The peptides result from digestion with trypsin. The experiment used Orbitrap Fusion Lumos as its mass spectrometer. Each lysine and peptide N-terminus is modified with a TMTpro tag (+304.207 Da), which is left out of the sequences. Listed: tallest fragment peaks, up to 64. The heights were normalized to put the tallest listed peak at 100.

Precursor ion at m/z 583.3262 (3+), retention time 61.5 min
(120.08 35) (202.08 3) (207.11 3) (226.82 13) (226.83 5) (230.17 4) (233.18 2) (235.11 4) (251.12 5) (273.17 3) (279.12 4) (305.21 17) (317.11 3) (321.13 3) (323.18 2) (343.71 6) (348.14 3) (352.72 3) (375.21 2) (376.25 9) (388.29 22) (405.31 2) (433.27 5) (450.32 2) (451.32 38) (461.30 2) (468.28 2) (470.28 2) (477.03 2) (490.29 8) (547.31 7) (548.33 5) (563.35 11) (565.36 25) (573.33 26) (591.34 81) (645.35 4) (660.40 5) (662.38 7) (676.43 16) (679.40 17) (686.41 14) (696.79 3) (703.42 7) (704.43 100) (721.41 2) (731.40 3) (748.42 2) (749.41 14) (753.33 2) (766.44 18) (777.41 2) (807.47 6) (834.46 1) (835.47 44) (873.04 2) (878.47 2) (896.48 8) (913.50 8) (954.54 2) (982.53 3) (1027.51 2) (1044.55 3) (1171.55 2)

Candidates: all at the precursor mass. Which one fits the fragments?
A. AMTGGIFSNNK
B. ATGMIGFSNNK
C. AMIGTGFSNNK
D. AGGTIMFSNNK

Choice D (AGGTIMFSNNK). The b and y ion matches total 8 for A, 8 for B, 8 for C and 13 for D.

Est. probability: 0.99
Fragment matches:
mz,ion
704.43,b5
591.34,b4
835.47,b6
451.32,y1
120.08,immonium F
573.33,b4-H2O
565.36,y2
766.44,y4
679.40,y3
305.21,whole tag
676.43,a5
686.41,b5-H2O
749.41,y4-NH3
563.35,a4
376.25,b1
913.50,y5
490.29,b3
896.48,y5-NH3
662.38,y3-NH3
807.47,a6
251.12,int(MF-CO)
433.27,b2
548.33,y2-NH3
279.12,int(MF)
235.11,int(FS)
982.53,b7
1044.55,y6
202.08,int(SN)
207.11,int(FS-CO)
375.21,y4-NH3(2+)
954.54,a7
748.42,y4-H2O
1027.51,y6-NH3